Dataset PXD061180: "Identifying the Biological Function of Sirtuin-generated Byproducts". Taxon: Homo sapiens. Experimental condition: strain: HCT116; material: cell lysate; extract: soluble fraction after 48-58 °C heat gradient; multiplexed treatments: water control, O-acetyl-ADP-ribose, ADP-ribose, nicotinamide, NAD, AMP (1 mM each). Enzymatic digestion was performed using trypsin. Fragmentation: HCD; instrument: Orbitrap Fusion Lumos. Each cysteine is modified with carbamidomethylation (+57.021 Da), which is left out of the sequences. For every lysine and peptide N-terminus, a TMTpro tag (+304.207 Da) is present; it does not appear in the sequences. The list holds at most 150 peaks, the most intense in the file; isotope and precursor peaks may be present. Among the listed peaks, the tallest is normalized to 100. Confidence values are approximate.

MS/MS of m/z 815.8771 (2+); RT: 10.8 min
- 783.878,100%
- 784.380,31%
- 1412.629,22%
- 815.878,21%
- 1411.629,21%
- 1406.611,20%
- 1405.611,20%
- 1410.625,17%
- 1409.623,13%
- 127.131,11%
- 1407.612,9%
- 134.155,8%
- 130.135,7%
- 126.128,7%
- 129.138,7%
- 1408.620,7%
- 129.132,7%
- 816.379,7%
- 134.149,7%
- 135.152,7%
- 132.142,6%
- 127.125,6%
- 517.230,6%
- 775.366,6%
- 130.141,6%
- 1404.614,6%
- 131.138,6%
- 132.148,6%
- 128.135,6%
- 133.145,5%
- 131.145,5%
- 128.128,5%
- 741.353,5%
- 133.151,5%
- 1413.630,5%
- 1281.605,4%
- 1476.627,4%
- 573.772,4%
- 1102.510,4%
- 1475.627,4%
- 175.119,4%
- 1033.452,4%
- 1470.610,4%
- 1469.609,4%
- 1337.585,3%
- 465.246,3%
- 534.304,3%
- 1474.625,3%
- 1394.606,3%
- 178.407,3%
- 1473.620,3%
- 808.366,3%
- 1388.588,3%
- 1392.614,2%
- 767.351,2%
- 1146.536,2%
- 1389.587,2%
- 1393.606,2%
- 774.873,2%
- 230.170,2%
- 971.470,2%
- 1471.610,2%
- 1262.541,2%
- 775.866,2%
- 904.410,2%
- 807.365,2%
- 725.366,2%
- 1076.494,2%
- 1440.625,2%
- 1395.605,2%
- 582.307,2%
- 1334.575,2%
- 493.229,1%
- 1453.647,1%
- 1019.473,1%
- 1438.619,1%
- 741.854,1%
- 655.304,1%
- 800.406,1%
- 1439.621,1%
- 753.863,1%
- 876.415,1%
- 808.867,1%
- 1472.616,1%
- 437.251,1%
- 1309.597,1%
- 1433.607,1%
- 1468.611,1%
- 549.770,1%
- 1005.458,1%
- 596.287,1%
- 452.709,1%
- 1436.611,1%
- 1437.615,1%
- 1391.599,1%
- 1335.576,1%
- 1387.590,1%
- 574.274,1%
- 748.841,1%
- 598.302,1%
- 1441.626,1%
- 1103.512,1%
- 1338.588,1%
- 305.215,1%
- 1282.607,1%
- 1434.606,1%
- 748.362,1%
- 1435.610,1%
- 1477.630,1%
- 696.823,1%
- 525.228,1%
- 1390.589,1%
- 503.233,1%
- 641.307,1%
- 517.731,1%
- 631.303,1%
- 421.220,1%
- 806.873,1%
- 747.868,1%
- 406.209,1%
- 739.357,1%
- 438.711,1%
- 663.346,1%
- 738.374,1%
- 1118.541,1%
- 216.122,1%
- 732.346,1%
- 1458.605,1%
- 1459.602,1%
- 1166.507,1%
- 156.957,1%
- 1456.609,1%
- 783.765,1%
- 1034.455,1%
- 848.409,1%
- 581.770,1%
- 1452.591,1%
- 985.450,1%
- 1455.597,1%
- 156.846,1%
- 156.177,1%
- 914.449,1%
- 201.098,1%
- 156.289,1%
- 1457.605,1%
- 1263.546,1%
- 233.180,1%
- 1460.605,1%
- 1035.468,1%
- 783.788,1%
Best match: CMGNHELYM[Oxidation]R
Chance of being right: 90%
Other possibilities: n/a
PTMs: oxidation on M9
Chemical formula: C61[13C]7H108N18[15N]2O20S3
Share of listed intensity explained: 57%
Bonds covered: 8 of 9
Specificity: one end was not made by the enzyme
Residues whose order the peaks leave open: G3-N4
Peak annotations: y1 at 175.119, y4 at 598.302, y9 at 1166.507, b1 at 465.246, b2 at 596.287, b4 at 767.351, b5 at 904.410, b5(2+) at 452.709, b6 at 1033.452, b6(2+) at 517.230, b7 at 1146.536, b7(2+) at 573.772, b8 at 1309.597, b8(2+) at 655.304, y3-CH4SO at 421.220, y4-CH4SO at 534.304, y5-CH4SO at 663.346, y6-CH4SO at 800.406, y7-CH4SO at 914.449, y8-CH4SO at 971.470, y9-CH4SO at 1102.510, b9-H2O at 1438.619, a1 at 437.251, a4 at 739.357, a5 at 876.415, a6 at 1005.458, a7 at 1118.541, a8 at 1281.605, p-CH4SO(2+) at 783.878, p-H2O(2+) at 806.873, p-NH3(2+) at 807.365, p(2+) at 815.878, intact tag at 305.215, reporter at 126.128, reporter at 127.125, reporter at 127.131, reporter at 128.128, reporter at 128.135, reporter at 129.132, reporter at 129.138, reporter at 130.135, reporter at 130.141, reporter at 131.138, reporter at 131.145, reporter at 132.142, reporter at 132.148, reporter at 133.145, reporter at 133.151, reporter at 134.149, reporter at 134.155, reporter at 135.152, b6(2+) M+1 at 517.731, b7(2+) M+1 at 574.274, p-CH4SO(2+) M+1 at 784.380, p(2+) M+1 at 816.379, b6 M+1 at 1034.455, y9-CH4SO M+1 at 1103.512, a8 M+1 at 1282.607, b9-H2O M+1 at 1439.621, b9-H2O M+2 at 1440.625, b9-H2O M+3 at 1441.626